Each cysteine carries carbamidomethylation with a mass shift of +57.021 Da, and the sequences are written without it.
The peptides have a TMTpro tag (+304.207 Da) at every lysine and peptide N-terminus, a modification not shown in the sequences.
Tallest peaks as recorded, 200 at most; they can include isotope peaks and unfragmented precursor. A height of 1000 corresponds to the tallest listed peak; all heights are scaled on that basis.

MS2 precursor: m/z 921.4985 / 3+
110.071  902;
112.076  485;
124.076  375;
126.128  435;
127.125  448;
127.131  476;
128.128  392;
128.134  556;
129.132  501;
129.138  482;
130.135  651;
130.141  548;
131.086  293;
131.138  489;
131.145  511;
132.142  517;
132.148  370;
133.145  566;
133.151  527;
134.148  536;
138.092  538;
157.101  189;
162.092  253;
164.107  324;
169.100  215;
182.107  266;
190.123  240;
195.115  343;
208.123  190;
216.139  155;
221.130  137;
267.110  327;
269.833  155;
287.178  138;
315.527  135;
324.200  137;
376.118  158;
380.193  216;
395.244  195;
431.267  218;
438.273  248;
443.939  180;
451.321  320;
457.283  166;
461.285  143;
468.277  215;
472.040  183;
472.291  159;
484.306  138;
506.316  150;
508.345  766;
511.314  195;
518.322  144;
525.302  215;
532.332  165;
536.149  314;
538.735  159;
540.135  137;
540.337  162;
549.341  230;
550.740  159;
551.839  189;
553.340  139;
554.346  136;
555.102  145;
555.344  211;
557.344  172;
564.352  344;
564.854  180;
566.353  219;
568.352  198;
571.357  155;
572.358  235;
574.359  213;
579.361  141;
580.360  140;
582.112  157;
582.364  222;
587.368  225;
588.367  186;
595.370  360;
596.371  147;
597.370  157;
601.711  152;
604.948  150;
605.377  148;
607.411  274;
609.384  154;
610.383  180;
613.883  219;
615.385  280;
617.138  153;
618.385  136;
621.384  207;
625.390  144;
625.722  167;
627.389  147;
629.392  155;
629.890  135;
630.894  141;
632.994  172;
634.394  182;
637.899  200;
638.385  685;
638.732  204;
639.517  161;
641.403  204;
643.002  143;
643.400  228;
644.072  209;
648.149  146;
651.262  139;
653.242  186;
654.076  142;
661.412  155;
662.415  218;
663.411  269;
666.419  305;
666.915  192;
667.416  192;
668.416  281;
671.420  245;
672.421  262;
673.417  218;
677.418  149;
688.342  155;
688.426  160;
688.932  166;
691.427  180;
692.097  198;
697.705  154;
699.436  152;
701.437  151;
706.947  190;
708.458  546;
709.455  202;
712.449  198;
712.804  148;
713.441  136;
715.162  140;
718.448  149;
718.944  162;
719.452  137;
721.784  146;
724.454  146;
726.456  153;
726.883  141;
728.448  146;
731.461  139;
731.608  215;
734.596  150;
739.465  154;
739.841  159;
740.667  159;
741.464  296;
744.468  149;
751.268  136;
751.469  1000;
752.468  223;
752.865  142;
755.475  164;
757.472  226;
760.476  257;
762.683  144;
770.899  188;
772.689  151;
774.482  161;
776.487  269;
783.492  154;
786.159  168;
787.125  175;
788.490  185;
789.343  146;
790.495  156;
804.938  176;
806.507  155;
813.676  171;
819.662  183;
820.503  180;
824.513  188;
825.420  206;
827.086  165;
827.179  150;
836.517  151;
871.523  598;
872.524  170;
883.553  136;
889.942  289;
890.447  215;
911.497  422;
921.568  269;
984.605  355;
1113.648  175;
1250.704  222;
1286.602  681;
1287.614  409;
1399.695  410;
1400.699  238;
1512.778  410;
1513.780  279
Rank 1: YGIICMEDLIHEIYTVGK
Estimated probability: 0.99
Other contenders: none found
Molecular formula: C113[13C]14H202N24[15N]4O35S2 | Error: +2.1 ppm | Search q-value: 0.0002 | Taxon: Homo sapiens | Measured neutral mass: 2761.474 Da | Residues the ladder does not order: M6-D8
Annotation: 110.071 -> imm H | 126.128 -> reporter ion | 127.125 -> reporter ion | 127.131 -> reporter ion | 128.128 -> reporter ion | 128.134 -> reporter ion | 129.132 -> reporter ion | 129.138 -> reporter ion | 130.135 -> reporter ion | 130.141 -> reporter ion | 131.138 -> reporter ion | 131.145 -> reporter ion | 132.142 -> reporter ion | 132.148 -> reporter ion | 133.145 -> reporter ion | 133.151 -> reporter ion | 134.148 -> reporter ion | 376.118 -> int. MED | 380.193 -> int. IHE | 451.321 -> y1 | 468.277 -> b1 | 508.345 -> y2 | 525.302 -> b2 | 536.149 -> int. CMED | 607.411 -> y3 | 610.383 -> a3 | 638.385 -> b3 | 691.427 -> y4-17 | 708.458 -> y4 | 709.455 -> y4 13C | 751.469 -> b4 | 752.468 -> b4 13C | 825.420 -> b11^2 | 871.523 -> y5 | 872.524 -> y5 13C | 889.942 -> b12^2 | 890.447 -> b12^2 13C | 911.497 -> b5 | 984.605 -> y6 | 1113.648 -> y7 | 1250.704 -> y8 | 1286.602 -> b8 | 1287.614 -> b8 13C | 1399.695 -> b9 | 1400.699 -> b9 13C | 1512.778 -> b10 | 1513.780 -> b10 13C

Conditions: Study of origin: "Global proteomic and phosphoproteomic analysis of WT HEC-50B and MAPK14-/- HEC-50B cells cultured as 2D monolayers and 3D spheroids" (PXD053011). The sample was sourced from Homo sapiens. The proteins had been digested by trypsin. Spectra were acquired by HCD fragmentation; the instrument was Orbitrap Exploris 480.